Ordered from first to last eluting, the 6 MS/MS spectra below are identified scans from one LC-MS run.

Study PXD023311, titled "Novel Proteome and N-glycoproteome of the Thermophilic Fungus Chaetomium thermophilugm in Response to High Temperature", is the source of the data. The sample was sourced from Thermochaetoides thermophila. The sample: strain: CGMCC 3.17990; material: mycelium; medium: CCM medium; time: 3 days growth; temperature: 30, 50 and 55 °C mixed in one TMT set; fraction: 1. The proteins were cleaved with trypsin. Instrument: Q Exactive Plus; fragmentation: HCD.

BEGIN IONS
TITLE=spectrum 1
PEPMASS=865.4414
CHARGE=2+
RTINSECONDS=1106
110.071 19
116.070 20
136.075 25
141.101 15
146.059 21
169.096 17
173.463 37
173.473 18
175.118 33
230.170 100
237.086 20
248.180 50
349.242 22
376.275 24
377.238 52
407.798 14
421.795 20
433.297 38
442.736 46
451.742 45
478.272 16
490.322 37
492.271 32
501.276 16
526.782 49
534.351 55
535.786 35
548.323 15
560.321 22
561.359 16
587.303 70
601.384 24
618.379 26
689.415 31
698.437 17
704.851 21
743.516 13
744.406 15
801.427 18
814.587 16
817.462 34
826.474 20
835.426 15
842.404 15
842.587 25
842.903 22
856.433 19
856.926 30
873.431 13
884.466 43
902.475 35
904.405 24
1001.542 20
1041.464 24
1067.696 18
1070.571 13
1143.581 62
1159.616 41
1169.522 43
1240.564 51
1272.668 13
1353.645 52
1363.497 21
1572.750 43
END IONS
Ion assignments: 175.118 is y1 +R | 587.303 is y4 +QHF | 904.405 is y7 +AMD | 1041.464 is y8 +H | 1169.522 is y10 +GA | 1240.564 is y11 +A | 1353.645 is y12 +L | 377.238 is b1 +[TMT6plex]-F | 490.322 is b2 +L | 561.359 is b3 +A | 618.379 is b4 +G | 689.415 is b5 +A | 826.474 is b6 +H | 1143.581 is b9 +AMD | 704.851 is b11²⁺ +QH | 349.242 is a1 | 856.433 is prec-H2O²⁺ | 856.926 is prec-NH3²⁺ | 110.071 is imm H | 230.170 is whole tag
Best candidate: [TMT6plex]-FLAGAHAMDQHFR
Probability correct: 0.99
Runners-up: -
Intensity explained: 40% | Neutral mass: 1728.868 Da | Order taken from the database: A7-D9, Q10-H11

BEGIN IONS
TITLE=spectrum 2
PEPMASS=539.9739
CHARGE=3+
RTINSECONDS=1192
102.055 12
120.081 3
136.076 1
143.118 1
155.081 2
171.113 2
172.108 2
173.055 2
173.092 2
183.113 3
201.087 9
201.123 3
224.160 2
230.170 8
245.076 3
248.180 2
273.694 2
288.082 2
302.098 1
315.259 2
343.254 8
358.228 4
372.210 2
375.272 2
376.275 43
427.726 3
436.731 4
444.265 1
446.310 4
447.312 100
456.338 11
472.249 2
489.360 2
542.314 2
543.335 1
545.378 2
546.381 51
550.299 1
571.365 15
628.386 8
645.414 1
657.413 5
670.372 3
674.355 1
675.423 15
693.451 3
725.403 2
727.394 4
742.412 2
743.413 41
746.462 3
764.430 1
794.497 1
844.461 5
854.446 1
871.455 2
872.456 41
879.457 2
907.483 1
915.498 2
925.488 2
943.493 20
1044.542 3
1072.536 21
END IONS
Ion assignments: 376.275 is y1 +K[TMT6plex] | 447.312 is y2 +A | 224.160 is y2²⁺ | 546.381 is y3 +V | 273.694 is y3²⁺ | 675.423 is y4 +E | 746.462 is y5 +A | 343.254 is b1 +[TMT6plex]-I | 456.338 is b2 +I | 571.365 is b3 +D | 628.386 is b4 +G | 743.413 is b5 +D | 872.456 is b6 +E | 943.493 is b7 +A | 1072.536 is b8 +E | 657.413 is y4-H2O | 725.403 is b5-H2O | 854.446 is b6-H2O | 925.488 is b7-H2O | 315.259 is a1 | 844.461 is a6 | 915.498 is a7 | 1044.542 is a8 | 143.118 is internal-VA-CO | 171.113 is internal-VA | 173.055 is internal-DG | 173.092 is internal-EA-CO | 201.087 is internal-EA | 245.076 is internal-DE | 288.082 is internal-DGD | 302.098 is internal-GDE | 102.055 is imm E | 230.170 is whole tag
Best candidate: [TMT6plex]-IIDGDEAEVAK[TMT6plex]
Probability correct: 0.99
Runners-up: -
Intensity explained: 87% | Neutral mass: 1616.900 Da | Order taken from the database: none

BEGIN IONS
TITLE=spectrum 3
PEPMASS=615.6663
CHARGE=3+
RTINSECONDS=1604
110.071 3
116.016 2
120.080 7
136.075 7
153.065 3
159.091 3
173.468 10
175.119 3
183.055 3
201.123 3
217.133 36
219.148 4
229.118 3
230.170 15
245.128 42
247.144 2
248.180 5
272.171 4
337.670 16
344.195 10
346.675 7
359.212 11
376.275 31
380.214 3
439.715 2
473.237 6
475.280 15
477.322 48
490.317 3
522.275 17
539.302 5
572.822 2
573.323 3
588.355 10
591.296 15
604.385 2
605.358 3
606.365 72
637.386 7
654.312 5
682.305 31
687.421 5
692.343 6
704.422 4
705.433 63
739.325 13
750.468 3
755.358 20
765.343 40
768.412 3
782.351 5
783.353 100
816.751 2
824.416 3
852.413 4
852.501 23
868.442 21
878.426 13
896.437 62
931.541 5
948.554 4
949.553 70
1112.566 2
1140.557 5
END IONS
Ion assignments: 376.275 is y1 +K[TMT6plex] | 477.322 is y2 +T | 606.365 is y3 +E | 705.433 is y4 +V | 852.501 is y5 +F | 949.553 is y6 +P | 475.280 is y6²⁺ | 359.212 is b1 +[TMT6plex]-E | 522.275 is b2 +Y | 682.305 is b3 +C[Carbamidomethyl] | 783.353 is b4 +T | 896.437 is b5 +I | 1140.557 is b7 +PF | 588.355 is y3-H2O | 687.421 is y4-H2O | 931.541 is y6-H2O | 765.343 is b4-H2O | 878.426 is b5-H2O | 654.312 is a3 | 755.358 is a4 | 868.442 is a5 | 1112.566 is a7 | 201.123 is internal-VE-CO | 217.133 is internal-PF-CO | 219.148 is internal-FV-CO | 229.118 is internal-VE | 245.128 is internal-PF | 247.144 is internal-FV | 344.195 is internal-PFV | 473.237 is internal-PFVE | 120.080 is imm F | 136.075 is imm Y | 230.170 is whole tag
Best candidate: [TMT6plex]-EYC[Carbamidomethyl]TIPFVETK[TMT6plex]
Probability correct: 0.99
Runners-up: -
Intensity explained: 84% | Neutral mass: 1843.977 Da | Order taken from the database: none

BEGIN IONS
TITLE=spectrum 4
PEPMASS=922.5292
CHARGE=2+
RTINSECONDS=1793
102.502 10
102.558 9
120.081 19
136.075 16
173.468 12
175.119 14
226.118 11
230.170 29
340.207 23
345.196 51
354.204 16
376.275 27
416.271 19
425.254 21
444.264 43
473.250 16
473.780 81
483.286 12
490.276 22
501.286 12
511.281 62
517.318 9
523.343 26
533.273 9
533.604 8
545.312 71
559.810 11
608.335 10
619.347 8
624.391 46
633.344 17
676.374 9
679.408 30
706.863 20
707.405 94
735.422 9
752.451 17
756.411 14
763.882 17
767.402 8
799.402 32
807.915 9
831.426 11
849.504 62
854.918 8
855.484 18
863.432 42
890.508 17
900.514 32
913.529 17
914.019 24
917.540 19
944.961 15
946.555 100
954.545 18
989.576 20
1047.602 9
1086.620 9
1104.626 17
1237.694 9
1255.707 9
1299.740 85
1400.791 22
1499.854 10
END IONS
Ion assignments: 175.119 is y1 +R | 490.276 is y4 +PFA | 676.374 is y6 +SV | 890.508 is y8 +TL | 989.576 is y9 +V | 1299.740 is y12 +PNV | 1400.791 is y13 +T | 1499.854 is y14 +V | 345.196 is b1 +[TMT6plex]-D | 444.264 is b2 +V | 545.312 is b3 +T | 756.411 is b5 +PN | 855.484 is b6 +V | 954.545 is b7 +V | 1255.707 is b10 +TLS | 473.250 is y4-NH3 | 1237.694 is b10-H2O | 416.271 is a2 | 517.318 is a3 | 913.529 is prec-H2O²⁺ | 914.019 is prec-NH3²⁺ | 120.081 is imm F | 230.170 is whole tag
Best candidate: [TMT6plex]-DVTPNVVTLSVPFAR
Probability correct: 0.99
Runners-up: -
Intensity explained: 36% | Neutral mass: 1843.044 Da | Order taken from the database: P4-N5, T8-L9, P12-A14

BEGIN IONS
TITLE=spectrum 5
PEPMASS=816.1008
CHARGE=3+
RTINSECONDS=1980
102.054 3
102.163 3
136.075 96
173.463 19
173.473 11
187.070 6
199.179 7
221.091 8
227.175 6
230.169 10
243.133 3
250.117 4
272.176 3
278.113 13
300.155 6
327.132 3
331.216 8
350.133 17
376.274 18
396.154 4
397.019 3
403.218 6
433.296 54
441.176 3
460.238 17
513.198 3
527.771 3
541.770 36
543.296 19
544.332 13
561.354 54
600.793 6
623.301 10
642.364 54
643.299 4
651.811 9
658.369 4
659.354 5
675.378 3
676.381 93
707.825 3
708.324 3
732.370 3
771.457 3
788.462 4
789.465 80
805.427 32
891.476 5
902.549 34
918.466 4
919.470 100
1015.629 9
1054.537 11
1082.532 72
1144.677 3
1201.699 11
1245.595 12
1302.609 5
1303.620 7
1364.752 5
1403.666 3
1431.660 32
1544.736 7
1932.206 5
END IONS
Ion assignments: 376.274 is y1 +K[TMT6plex] | 433.296 is y2 +G | 561.354 is y3 +Q | 676.381 is y4 +D | 789.465 is y5 +L | 902.549 is y6 +L | 1015.629 is y7 +L | 1144.677 is y8 +E | 1201.699 is y9 +G | 1364.752 is y10 +Y | 331.216 is b1 +[TMT6plex]-T | 543.296 is b3 +PD | 642.364 is b4 +V | 805.427 is b5 +Y | 919.470 is b6 +N | 1082.532 is b7 +Y | 1245.595 is b8 +Y | 1302.609 is b9 +G | 1431.660 is b10 +E | 1544.736 is b11 +L | 544.332 is y3-NH3 | 658.369 is y4-H2O | 659.354 is y4-NH3 | 771.457 is y5-H2O | 891.476 is a6 | 1054.537 is a7 | 1403.666 is a10 | 187.070 is internal-GE | 199.179 is internal-LL-CO | 221.091 is internal-YG | 227.175 is internal-LL | 243.133 is internal-EL | 250.117 is internal-YN-CO | 278.113 is internal-YN | 300.155 is internal-GEL | 327.132 is internal-YY | 350.133 is internal-YGE | 441.176 is internal-YNY | 513.198 is internal-YYGE | 102.054 is imm E | 136.075 is imm Y | 230.169 is whole tag | 1303.620 is b9 13C
Best candidate: [TMT6plex]-TPDVYNYYGELLLDQGK[TMT6plex]
Probability correct: 0.99
Runners-up: -
Intensity explained: 86% | Neutral mass: 2445.281 Da | Order taken from the database: P2-D3

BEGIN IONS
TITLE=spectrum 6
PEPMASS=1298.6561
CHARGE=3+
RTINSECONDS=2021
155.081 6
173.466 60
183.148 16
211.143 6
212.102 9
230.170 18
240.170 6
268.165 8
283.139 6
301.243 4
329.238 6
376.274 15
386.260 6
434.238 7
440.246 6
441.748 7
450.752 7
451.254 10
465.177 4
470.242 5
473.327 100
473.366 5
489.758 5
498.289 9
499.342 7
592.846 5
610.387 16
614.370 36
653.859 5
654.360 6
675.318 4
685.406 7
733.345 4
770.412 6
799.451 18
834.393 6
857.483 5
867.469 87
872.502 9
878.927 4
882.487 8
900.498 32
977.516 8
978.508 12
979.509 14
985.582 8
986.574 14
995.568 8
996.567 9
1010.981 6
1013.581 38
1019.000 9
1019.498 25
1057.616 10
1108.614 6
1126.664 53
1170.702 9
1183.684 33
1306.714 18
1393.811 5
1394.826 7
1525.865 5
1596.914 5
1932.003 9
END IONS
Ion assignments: 376.274 is y1 +K[TMT6plex] | 473.327 is y2 +P | 610.387 is y3 +H | 770.412 is y4 +C[Carbamidomethyl] | 867.469 is y5 +P | 434.238 is y5²⁺ | 1108.614 is y7 +LQ | 1306.714 is y9 +PT | 653.859 is y9²⁺ | 1019.000 is y16²⁺ | 329.238 is b1 +[TMT6plex]-V | 386.260 is b2 +G | 499.342 is b3 +I | 614.370 is b4 +D | 685.406 is b5 +A | 799.451 is b6 +N | 900.498 is b7 +T | 1013.581 is b8 +I | 1126.664 is b9 +L | 1183.684 is b10 +G | 1393.811 is b12 +PI | 978.508 is y6-NH3 | 489.758 is y6-NH3²⁺ | 882.487 is b7-H2O | 995.568 is b8-H2O | 301.243 is a1 | 872.502 is a7 | 985.582 is a8 | 155.081 is internal-GP | 183.148 is internal-PI-CO | 211.143 is internal-PI | 212.102 is internal-PN | 268.165 is internal-LGP | 283.139 is internal-PNA | 440.246 is internal-PTLQ | 465.177 is internal-MAFD | 675.318 is internal-PIMAFD | 230.170 is whole tag | 654.360 is y9²⁺ 13C | 979.509 is y6-NH3 13C | 996.567 is b8-H2O 13C | 1394.826 is b12 13C
Best candidate: [TMT6plex]-VGIDANTILGPIMAFDPNASC[Carbamidomethyl]NSPTLQPC[Carbamidomethyl]HPK[TMT6plex]
Probability correct: 0.99
Runners-up: -
Intensity explained: 75% | Neutral mass: 3892.946 Da | Order taken from the database: P11-I12, M13-D16, P17-S23, P24-T25, L26-Q27